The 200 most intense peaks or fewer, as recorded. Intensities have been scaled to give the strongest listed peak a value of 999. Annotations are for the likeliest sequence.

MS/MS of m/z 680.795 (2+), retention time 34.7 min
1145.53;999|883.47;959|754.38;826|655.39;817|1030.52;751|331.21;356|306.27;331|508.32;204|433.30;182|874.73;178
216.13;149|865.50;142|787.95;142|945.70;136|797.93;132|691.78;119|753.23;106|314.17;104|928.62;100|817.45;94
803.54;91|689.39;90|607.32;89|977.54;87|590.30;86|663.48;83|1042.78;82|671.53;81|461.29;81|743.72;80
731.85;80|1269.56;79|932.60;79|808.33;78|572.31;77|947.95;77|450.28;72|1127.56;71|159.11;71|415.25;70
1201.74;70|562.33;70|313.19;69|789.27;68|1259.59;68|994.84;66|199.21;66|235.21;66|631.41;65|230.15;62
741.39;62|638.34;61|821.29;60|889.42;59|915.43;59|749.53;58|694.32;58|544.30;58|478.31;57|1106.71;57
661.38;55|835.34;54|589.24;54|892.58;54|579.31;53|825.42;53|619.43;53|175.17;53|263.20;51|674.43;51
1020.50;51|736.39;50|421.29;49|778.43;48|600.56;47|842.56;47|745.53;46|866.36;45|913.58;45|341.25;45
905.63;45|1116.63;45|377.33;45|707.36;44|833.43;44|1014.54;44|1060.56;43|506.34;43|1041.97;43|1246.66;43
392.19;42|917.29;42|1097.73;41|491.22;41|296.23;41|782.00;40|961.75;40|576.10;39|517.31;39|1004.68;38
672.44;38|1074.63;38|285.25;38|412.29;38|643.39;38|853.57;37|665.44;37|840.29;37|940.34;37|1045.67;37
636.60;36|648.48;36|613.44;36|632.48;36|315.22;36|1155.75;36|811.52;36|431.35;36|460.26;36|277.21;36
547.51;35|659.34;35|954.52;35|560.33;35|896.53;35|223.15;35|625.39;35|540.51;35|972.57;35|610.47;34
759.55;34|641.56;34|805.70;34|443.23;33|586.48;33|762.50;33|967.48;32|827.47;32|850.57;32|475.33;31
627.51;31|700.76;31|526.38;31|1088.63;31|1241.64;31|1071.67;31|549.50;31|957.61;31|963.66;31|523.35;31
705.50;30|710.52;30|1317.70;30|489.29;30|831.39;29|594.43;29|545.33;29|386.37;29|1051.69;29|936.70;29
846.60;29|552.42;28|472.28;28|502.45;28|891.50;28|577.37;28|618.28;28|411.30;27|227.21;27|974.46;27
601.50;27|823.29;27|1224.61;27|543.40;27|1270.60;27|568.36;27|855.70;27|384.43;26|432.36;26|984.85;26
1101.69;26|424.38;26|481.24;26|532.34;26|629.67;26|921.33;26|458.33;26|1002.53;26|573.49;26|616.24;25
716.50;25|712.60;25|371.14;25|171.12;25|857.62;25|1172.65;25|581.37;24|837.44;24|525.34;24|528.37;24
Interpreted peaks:
m/z 175.17: y1
m/z 199.21: b2-NH3
m/z 216.13: b2
m/z 306.27: y2
m/z 313.19: b3-H2O
m/z 314.17: b3-NH3
m/z 331.21: b3
m/z 421.29: y3
m/z 433.30: y7-H2O(2+)
m/z 450.28: a4
m/z 460.26: b4-H2O
m/z 461.29: b4-NH3
m/z 478.31: b4
m/z 508.32: y4
m/z 590.30: b5-NH3
m/z 607.32: b5
m/z 655.39: y5
m/z 689.39: b6-NH3
m/z 736.39: y6-H2O
m/z 754.38: y6
m/z 865.50: y7-H2O
m/z 883.47: y7
m/z 1030.52: y8
m/z 1127.56: y9-H2O
m/z 1145.53: y9
m/z 1241.64: y10-H2O
m/z 1259.59: y10
Candidate: TNDFEVFSDMR [very high, 99%]
Explained intensity: 46%; Cleavages seen: 10 of 10; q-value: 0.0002; Neutral mass: 1359.575 Da; Stretches of unproven order: none

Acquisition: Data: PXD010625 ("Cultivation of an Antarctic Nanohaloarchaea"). Sample details: run type: fraction series; organism: Candidatus Nanohaloarchaeum antarcticus with Halorubrum lacusprofundi (enrichment co-culture); material: cells (whole cell protein extract); extract: SDS-PAGE gel slice, in-gel trypsin digest; fraction: gel slice 52-95 kDa. Digestion: trypsin. These spectra were measured on Orbitrap Fusion Lumos. Fragment m/z values are accurate only to about 0.5.